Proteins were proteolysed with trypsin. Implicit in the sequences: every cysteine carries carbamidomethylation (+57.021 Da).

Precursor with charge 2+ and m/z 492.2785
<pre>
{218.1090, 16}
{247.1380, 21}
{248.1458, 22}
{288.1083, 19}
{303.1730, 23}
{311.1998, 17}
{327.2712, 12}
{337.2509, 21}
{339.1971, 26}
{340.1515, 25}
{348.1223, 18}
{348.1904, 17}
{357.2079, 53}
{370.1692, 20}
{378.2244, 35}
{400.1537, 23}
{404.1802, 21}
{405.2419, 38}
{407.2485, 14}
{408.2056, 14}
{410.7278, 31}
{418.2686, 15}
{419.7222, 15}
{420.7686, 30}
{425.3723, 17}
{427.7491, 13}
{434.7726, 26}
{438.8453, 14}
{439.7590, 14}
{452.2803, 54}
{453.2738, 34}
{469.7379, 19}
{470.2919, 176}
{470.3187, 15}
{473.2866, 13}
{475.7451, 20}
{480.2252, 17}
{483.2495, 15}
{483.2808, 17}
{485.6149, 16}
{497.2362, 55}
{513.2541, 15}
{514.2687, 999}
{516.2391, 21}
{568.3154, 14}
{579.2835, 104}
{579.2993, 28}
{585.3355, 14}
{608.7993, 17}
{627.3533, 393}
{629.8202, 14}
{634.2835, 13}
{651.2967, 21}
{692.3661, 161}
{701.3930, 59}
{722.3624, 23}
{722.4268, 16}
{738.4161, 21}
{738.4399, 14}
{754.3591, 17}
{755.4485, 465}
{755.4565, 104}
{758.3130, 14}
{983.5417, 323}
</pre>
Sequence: DIKIPNQR
Match confidence: 70%
Other possibilities: DLKIPNQR (25%)
The sequence fits with Ile and with Leu.
Assigned peaks (first sequence):
514.2687 → y4
755.4485 → y6
627.3533 → y5
470.2919 → b4
497.2362 → y4-NH3
452.2803 → b4-H2O
357.2079 → b3
378.2244 → y6++
453.2738 → b4-NH3
339.1971 → b3-H2O
434.7726 → y7++
303.1730 → y2
738.4161 → y6-NH3
483.2808 → parent-H2O++